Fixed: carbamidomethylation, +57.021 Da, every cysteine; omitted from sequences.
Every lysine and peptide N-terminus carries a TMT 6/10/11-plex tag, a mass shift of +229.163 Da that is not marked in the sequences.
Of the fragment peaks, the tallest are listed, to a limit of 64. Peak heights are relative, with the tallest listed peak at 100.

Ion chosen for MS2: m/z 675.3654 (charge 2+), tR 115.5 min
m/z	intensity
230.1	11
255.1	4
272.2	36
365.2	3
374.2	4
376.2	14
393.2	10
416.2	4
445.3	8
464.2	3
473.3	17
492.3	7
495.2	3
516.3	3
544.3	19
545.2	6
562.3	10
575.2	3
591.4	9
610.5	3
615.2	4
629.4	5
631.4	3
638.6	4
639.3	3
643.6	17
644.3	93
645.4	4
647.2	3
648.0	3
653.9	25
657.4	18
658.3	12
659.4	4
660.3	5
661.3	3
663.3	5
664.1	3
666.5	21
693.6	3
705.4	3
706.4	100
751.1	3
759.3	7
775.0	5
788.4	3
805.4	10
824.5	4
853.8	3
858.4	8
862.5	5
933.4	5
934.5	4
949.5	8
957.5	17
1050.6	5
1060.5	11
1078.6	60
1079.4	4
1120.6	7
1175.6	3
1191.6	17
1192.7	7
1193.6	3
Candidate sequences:
1. YVVDVGSEPR | 0.99
PTMs: only the fixed ones
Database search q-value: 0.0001
Protein match: Methanethiol oxidase (Selenbp1, Q8VIF7)
Organism: Rattus norvegicus
Observed mass: 1348.716 Da
Explained peaks: y2-NH3 at 255.1, y2 at 272.2, a1 at 365.2, b1 at 393.2, a2 at 464.2, b2 at 492.3, b3 at 591.4, y6 at 644.3, y6 M+1 at 645.4, precursor-H2O^2 at 666.5, b4 at 706.4, y7 at 759.3, b5 at 805.4, y8 at 858.4, b6 at 862.5, b7 at 949.5, y9 at 957.5, a8 at 1050.6, b8-H2O at 1060.5, b8 at 1078.6, b8 M+1 at 1079.4, b9 at 1175.6

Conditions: The sample was taken from Rattus norvegicus. The proteins were cleaved with trypsin. Tandem mass spectra were obtained on Orbitrap Fusion Lumos by means of CID fragmentation. MS2 resolution: low (0.5 m/z tolerance).